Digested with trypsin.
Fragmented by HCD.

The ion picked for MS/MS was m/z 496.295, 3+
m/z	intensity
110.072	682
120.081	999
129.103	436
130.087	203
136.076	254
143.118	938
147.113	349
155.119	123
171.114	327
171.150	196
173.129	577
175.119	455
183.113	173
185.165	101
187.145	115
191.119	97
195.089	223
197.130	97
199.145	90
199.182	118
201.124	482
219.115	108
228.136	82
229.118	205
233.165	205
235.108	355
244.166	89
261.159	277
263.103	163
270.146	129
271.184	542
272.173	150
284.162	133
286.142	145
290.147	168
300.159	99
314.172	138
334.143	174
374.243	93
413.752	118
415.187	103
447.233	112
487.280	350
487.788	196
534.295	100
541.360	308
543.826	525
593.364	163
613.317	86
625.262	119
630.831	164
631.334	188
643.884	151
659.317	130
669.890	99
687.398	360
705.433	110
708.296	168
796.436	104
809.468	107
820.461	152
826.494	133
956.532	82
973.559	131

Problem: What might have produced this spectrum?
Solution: ISTVLFAVDIRPR (0.99)

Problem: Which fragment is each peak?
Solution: y1 = 175.119; y2 = 272.173; y4 = 541.360; y4^2 = 271.184; y7 = 826.494; y7^2 = 413.752; y8 = 973.559; y8^2 = 487.280; y9^2 = 543.826; y10^2 = 593.364; y11^2 = 643.884; y12^2 = 687.398; b2 = 201.124; y7-17 = 809.468; y8-17 = 956.532; b2-18 = 183.113; b3-18 = 284.162; a2 = 173.129; int. AV-28 = 143.118; int. AV = 171.114; int. FA-28 = 191.119; int. FA = 219.115; int. DI = 229.118; int. LF-28 = 233.165; int. LF = 261.159; int. AVD = 286.142; imm F = 120.081

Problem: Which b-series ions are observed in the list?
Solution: b2.

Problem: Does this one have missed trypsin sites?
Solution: No missed cleavages.